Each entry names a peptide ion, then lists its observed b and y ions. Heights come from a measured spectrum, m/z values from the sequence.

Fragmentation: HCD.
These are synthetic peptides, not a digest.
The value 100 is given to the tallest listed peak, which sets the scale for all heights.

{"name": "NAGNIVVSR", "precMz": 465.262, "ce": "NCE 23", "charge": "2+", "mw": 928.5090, "peaks": [
  {"moz": 175.12, "RelativeIntensity": 5, "label": "y1"},
  {"moz": 186.09, "RelativeIntensity": 43, "label": "b2"},
  {"moz": 243.11, "RelativeIntensity": 7, "label": "b3"},
  {"moz": 262.15, "RelativeIntensity": 11, "label": "y2"},
  {"moz": 344.21, "RelativeIntensity": 1, "label": "y6²⁺"},
  {"moz": 357.15, "RelativeIntensity": 15, "label": "b4"},
  {"moz": 361.22, "RelativeIntensity": 24, "label": "y3"},
  {"moz": 408.24, "RelativeIntensity": 3, "label": "y8²⁺"},
  {"moz": 460.29, "RelativeIntensity": 65, "label": "y4"},
  {"moz": 470.24, "RelativeIntensity": 15, "label": "b5"},
  {"moz": 569.30, "RelativeIntensity": 3, "label": "b6"},
  {"moz": 573.37, "RelativeIntensity": 26, "label": "y5"},
  {"moz": 668.37, "RelativeIntensity": 1, "label": "b7"},
  {"moz": 687.41, "RelativeIntensity": 19, "label": "y6"},
  {"moz": 744.44, "RelativeIntensity": 100, "label": "y7"},
  {"moz": 755.40, "RelativeIntensity": 2, "label": "b8"},
  {"moz": 815.47, "RelativeIntensity": 8, "label": "y8"}
]}

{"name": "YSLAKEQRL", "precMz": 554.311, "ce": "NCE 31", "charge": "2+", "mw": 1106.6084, "peaks": [
  {"moz": 132.10, "RelativeIntensity": 27, "label": "y1"},
  {"moz": 251.10, "RelativeIntensity": 33, "label": "b2"},
  {"moz": 364.19, "RelativeIntensity": 13, "label": "b3"},
  {"moz": 372.72, "RelativeIntensity": 27, "label": "y6²⁺"},
  {"moz": 416.26, "RelativeIntensity": 27, "label": "y3"},
  {"moz": 429.26, "RelativeIntensity": 53, "label": "y7²⁺"},
  {"moz": 435.22, "RelativeIntensity": 7, "label": "b4"},
  {"moz": 472.78, "RelativeIntensity": 80, "label": "y8²⁺"},
  {"moz": 488.76, "RelativeIntensity": 27, "label": "b8²⁺"},
  {"moz": 545.30, "RelativeIntensity": 93, "label": "y4"},
  {"moz": 673.40, "RelativeIntensity": 73, "label": "y5"},
  {"moz": 692.36, "RelativeIntensity": 13, "label": "b6"},
  {"moz": 744.44, "RelativeIntensity": 100, "label": "y6"},
  {"moz": 857.52, "RelativeIntensity": 33, "label": "y7"},
  {"moz": 944.55, "RelativeIntensity": 13, "label": "y8"}
]}

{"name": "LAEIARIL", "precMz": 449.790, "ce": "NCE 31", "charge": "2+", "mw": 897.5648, "peaks": [
  {"moz": 132.10, "RelativeIntensity": 19, "label": "y1"},
  {"moz": 185.13, "RelativeIntensity": 45, "label": "b2"},
  {"moz": 245.19, "RelativeIntensity": 7, "label": "y2"},
  {"moz": 314.17, "RelativeIntensity": 13, "label": "b3"},
  {"moz": 401.29, "RelativeIntensity": 7, "label": "y3"},
  {"moz": 472.32, "RelativeIntensity": 48, "label": "y4"},
  {"moz": 498.29, "RelativeIntensity": 9, "label": "b5"},
  {"moz": 585.41, "RelativeIntensity": 54, "label": "y5"},
  {"moz": 654.39, "RelativeIntensity": 9, "label": "b6"},
  {"moz": 714.45, "RelativeIntensity": 100, "label": "y6"},
  {"moz": 767.48, "RelativeIntensity": 12, "label": "b7"},
  {"moz": 785.49, "RelativeIntensity": 66, "label": "y7"}
]}

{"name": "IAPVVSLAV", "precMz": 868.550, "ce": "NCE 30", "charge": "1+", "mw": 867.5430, "peaks": [
  {"moz": 185.13, "RelativeIntensity": 14, "label": "b2"},
  {"moz": 189.12, "RelativeIntensity": 5, "label": "y2"},
  {"moz": 282.18, "RelativeIntensity": 62, "label": "b3"},
  {"moz": 381.25, "RelativeIntensity": 60, "label": "b4"},
  {"moz": 480.32, "RelativeIntensity": 47, "label": "b5"},
  {"moz": 488.31, "RelativeIntensity": 12, "label": "y5"},
  {"moz": 567.35, "RelativeIntensity": 100, "label": "b6"},
  {"moz": 680.43, "RelativeIntensity": 30, "label": "b7"},
  {"moz": 684.43, "RelativeIntensity": 37, "label": "y7"},
  {"moz": 751.47, "RelativeIntensity": 19, "label": "b8"}
]}

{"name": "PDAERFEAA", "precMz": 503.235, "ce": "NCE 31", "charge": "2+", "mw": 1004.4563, "peaks": [
  {"moz": 161.09, "RelativeIntensity": 19, "label": "y2"},
  {"moz": 213.09, "RelativeIntensity": 44, "label": "b2"},
  {"moz": 284.12, "RelativeIntensity": 9, "label": "b3"},
  {"moz": 285.14, "RelativeIntensity": 4, "label": "b5²⁺"},
  {"moz": 358.67, "RelativeIntensity": 5, "label": "b6²⁺"},
  {"moz": 413.17, "RelativeIntensity": 2, "label": "b4"},
  {"moz": 423.19, "RelativeIntensity": 54, "label": "b7²⁺"},
  {"moz": 458.71, "RelativeIntensity": 43, "label": "b8²⁺"},
  {"moz": 569.27, "RelativeIntensity": 5, "label": "b5"},
  {"moz": 593.30, "RelativeIntensity": 9, "label": "y5"},
  {"moz": 716.34, "RelativeIntensity": 4, "label": "b6"},
  {"moz": 722.35, "RelativeIntensity": 14, "label": "y6"},
  {"moz": 793.38, "RelativeIntensity": 67, "label": "y7"},
  {"moz": 845.38, "RelativeIntensity": 23, "label": "b7"},
  {"moz": 908.41, "RelativeIntensity": 100, "label": "y8"},
  {"moz": 916.42, "RelativeIntensity": 6, "label": "b8"}
]}

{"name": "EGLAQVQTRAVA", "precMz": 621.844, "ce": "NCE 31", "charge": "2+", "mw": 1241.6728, "peaks": [
  {"moz": 187.07, "RelativeIntensity": 47, "label": "b2"},
  {"moz": 189.12, "RelativeIntensity": 8, "label": "y2"},
  {"moz": 300.16, "RelativeIntensity": 53, "label": "b3"},
  {"moz": 371.19, "RelativeIntensity": 17, "label": "b4"},
  {"moz": 416.26, "RelativeIntensity": 14, "label": "y4"},
  {"moz": 472.27, "RelativeIntensity": 3, "label": "y9²⁺"},
  {"moz": 492.27, "RelativeIntensity": 22, "label": "b9²⁺"},
  {"moz": 499.25, "RelativeIntensity": 11, "label": "b5"},
  {"moz": 517.31, "RelativeIntensity": 39, "label": "y5"},
  {"moz": 527.79, "RelativeIntensity": 28, "label": "b10²⁺"},
  {"moz": 557.32, "RelativeIntensity": 6, "label": "y11²⁺"},
  {"moz": 598.32, "RelativeIntensity": 8, "label": "b6"},
  {"moz": 645.37, "RelativeIntensity": 100, "label": "y6"},
  {"moz": 744.44, "RelativeIntensity": 100, "label": "y7"},
  {"moz": 872.49, "RelativeIntensity": 83, "label": "y8"},
  {"moz": 943.53, "RelativeIntensity": 67, "label": "y9"},
  {"moz": 983.53, "RelativeIntensity": 6, "label": "b9"},
  {"moz": 1054.56, "RelativeIntensity": 11, "label": "b10"},
  {"moz": 1056.62, "RelativeIntensity": 3, "label": "y10"}
]}

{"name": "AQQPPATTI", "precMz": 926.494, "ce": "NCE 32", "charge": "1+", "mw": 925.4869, "peaks": [
  {"moz": 200.10, "RelativeIntensity": 5, "label": "b2"},
  {"moz": 328.16, "RelativeIntensity": 4, "label": "b3"},
  {"moz": 425.21, "RelativeIntensity": 1, "label": "b4"},
  {"moz": 502.29, "RelativeIntensity": 7, "label": "y5"},
  {"moz": 593.30, "RelativeIntensity": 1, "label": "b6"},
  {"moz": 599.34, "RelativeIntensity": 100, "label": "y6"},
  {"moz": 694.35, "RelativeIntensity": 3, "label": "b7"},
  {"moz": 727.40, "RelativeIntensity": 1, "label": "y7"}
]}

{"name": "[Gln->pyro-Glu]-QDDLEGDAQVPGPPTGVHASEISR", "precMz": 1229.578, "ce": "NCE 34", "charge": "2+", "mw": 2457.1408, "peaks": [
  {"moz": 175.12, "RelativeIntensity": 3, "label": "y1"},
  {"moz": 262.15, "RelativeIntensity": 2, "label": "y2"},
  {"moz": 342.09, "RelativeIntensity": 3, "label": "b3"},
  {"moz": 375.24, "RelativeIntensity": 4, "label": "y3"},
  {"moz": 455.18, "RelativeIntensity": 29, "label": "b4"},
  {"moz": 504.28, "RelativeIntensity": 1, "label": "y4"},
  {"moz": 584.22, "RelativeIntensity": 25, "label": "b5"},
  {"moz": 591.31, "RelativeIntensity": 4, "label": "y5"},
  {"moz": 625.83, "RelativeIntensity": 24, "label": "y12²⁺"},
  {"moz": 641.24, "RelativeIntensity": 4, "label": "b6"},
  {"moz": 654.34, "RelativeIntensity": 8, "label": "y13²⁺"},
  {"moz": 662.35, "RelativeIntensity": 7, "label": "y6"},
  {"moz": 702.87, "RelativeIntensity": 26, "label": "y14²⁺"},
  {"moz": 752.40, "RelativeIntensity": 4, "label": "y15²⁺"},
  {"moz": 756.27, "RelativeIntensity": 12, "label": "b7"},
  {"moz": 799.41, "RelativeIntensity": 12, "label": "y7"},
  {"moz": 827.31, "RelativeIntensity": 7, "label": "b8"},
  {"moz": 898.47, "RelativeIntensity": 2, "label": "y8"},
  {"moz": 955.50, "RelativeIntensity": 4, "label": "y9"},
  {"moz": 1054.43, "RelativeIntensity": 3, "label": "b10"},
  {"moz": 1056.54, "RelativeIntensity": 2, "label": "y10"},
  {"moz": 1153.60, "RelativeIntensity": 10, "label": "y11"},
  {"moz": 1250.65, "RelativeIntensity": 11, "label": "y12"},
  {"moz": 1307.67, "RelativeIntensity": 8, "label": "y13"},
  {"moz": 1404.72, "RelativeIntensity": 100, "label": "y14"},
  {"moz": 1503.79, "RelativeIntensity": 6, "label": "y15"},
  {"moz": 1631.85, "RelativeIntensity": 1, "label": "y16"}
]}

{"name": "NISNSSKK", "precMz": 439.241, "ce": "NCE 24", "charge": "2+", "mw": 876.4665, "peaks": [
  {"moz": 147.11, "RelativeIntensity": 3, "label": "y1"},
  {"moz": 228.13, "RelativeIntensity": 21, "label": "b2"},
  {"moz": 315.17, "RelativeIntensity": 1, "label": "b3"},
  {"moz": 325.68, "RelativeIntensity": 1, "label": "y6²⁺"},
  {"moz": 382.22, "RelativeIntensity": 8, "label": "y7²⁺"},
  {"moz": 449.27, "RelativeIntensity": 2, "label": "y4"},
  {"moz": 563.31, "RelativeIntensity": 6, "label": "y5"},
  {"moz": 650.35, "RelativeIntensity": 100, "label": "y6"},
  {"moz": 763.43, "RelativeIntensity": 3, "label": "y7"}
]}